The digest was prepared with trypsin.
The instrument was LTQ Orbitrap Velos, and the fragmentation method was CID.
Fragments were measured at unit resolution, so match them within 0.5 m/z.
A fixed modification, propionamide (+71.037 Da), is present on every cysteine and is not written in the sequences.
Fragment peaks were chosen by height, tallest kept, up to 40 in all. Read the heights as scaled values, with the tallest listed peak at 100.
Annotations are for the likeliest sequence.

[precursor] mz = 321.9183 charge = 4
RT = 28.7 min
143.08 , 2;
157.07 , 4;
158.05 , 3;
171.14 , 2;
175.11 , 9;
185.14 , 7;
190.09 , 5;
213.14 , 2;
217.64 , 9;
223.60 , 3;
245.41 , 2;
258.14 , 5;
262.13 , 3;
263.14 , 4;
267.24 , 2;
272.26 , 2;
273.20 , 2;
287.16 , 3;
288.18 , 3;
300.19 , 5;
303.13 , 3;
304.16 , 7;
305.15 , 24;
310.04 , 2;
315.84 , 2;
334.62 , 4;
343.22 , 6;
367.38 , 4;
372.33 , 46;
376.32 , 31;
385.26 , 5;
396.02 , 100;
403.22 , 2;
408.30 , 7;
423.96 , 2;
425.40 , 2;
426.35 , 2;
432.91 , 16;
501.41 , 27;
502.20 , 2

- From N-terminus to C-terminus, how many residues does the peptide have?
  10 residues long.

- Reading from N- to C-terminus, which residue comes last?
  R (arginine).

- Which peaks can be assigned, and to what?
  175.11 is y1, 303.13 is y2, 217.64 is y3^2+, 408.30 is y6^2+, 501.41 is y7^2+, 372.33 is y8^3+, 396.02 is y9^3+, 171.14 is b2

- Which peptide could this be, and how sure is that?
  VALWHDEMKR
Probability correct: 99%

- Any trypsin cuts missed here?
  Cleavage did not occur after K9; the total is 1.

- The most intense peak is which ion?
  The identity of the m/z 396.02 peak is y9^3+: the last 9 residues (ALWHDEMKR), charge 3+.